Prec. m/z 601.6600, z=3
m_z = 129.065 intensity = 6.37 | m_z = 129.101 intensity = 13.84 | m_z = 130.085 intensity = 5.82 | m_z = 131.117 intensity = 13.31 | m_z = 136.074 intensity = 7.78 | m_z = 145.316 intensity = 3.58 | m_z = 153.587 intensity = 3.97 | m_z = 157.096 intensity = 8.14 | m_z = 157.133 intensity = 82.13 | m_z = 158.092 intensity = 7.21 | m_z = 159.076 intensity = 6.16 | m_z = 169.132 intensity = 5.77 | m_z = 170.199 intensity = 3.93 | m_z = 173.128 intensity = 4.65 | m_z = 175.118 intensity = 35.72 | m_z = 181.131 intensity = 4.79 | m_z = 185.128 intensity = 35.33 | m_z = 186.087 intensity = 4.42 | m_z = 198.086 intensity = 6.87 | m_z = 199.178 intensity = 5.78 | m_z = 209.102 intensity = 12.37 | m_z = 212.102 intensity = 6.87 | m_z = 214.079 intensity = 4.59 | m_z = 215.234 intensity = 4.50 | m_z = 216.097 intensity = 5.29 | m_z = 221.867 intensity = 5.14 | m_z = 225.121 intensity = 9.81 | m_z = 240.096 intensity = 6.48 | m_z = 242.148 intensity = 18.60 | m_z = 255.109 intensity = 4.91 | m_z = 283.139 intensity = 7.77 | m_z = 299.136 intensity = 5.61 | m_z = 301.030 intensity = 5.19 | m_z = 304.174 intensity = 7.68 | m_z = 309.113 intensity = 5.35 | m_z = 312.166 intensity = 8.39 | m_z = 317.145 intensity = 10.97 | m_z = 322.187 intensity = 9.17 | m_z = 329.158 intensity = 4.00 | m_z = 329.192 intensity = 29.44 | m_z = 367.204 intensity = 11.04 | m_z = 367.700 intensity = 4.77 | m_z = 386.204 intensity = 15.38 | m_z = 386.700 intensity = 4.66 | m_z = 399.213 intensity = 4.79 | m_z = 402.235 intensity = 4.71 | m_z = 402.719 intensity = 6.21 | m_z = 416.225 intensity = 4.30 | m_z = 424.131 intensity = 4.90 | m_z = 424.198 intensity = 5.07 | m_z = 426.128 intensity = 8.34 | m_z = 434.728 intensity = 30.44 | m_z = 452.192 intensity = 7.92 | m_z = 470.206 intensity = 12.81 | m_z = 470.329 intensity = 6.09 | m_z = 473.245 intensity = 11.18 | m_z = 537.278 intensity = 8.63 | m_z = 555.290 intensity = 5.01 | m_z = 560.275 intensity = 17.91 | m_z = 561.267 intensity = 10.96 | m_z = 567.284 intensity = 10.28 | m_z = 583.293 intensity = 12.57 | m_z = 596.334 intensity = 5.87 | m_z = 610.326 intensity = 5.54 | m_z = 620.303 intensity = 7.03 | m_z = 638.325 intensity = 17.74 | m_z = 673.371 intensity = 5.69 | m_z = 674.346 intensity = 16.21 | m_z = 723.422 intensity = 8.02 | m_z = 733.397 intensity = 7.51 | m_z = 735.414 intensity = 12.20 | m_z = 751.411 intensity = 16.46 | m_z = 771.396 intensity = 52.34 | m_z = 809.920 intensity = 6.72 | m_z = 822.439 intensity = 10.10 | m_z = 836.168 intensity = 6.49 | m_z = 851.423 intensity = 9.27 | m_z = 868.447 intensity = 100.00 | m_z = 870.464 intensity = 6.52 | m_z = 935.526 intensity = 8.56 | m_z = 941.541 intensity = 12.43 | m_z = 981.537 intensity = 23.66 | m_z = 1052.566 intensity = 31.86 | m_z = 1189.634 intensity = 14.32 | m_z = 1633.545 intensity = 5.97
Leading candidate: ALTTNLHALPPLEQER
Probability correct: 0.99
Next best: none close
Calculated monoisotopic mass: 1801.9686 Da
Mass error: -5.8 ppm
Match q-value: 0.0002
Source protein: Uncharacterized protein (NITMOv2_0428, A0A0K2G7L1)
Observed mass: 1801.958 Da
Labelled peaks: y1 = 175.118, y4 = 561.267, y5 = 674.346, y6 = 771.396, y6(2+) = 386.204, y7 = 868.447, y7(2+) = 434.728, y8 = 981.537, y9 = 1052.566, y10 = 1189.634, y14(2+) = 809.920, b2 = 185.128, b7 = 751.411, b8 = 822.439, b9 = 935.526, y1-NH3 = 158.092, y5-NH3(2+) = 329.158, y7-NH3 = 851.423, b6-H2O = 596.334, b7-H2O = 733.397, b7-H2O(2+) = 367.204, b7-NH3(2+) = 367.700, b8-H2O(2+) = 402.719, a2 = 157.133, internal-TN-H2O = 198.086, internal-HA = 209.102, internal-TN = 216.097, internal-TTN-H2O = 299.136, internal-TTN = 317.145, internal-LHA = 322.187

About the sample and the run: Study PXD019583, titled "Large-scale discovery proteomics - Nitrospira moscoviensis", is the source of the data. Organism: Nitrospira moscoviensis. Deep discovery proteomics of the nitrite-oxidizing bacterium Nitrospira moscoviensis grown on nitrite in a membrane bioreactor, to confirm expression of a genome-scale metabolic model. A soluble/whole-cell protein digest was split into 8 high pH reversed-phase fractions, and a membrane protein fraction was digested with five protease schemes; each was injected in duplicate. Experimental condition: run type: fraction series; strain: M-1; genome: NZ_CP011801.1; material: cells; medium: NOB mineral salts medium with nitrite; setting: membrane bioreactor, steady state; extract: soluble protein fraction, high pH reversed-phase fractionated; fraction: high pH fraction 5. Enzyme used for proteolysis: trypsin. MS used: Q Exactive.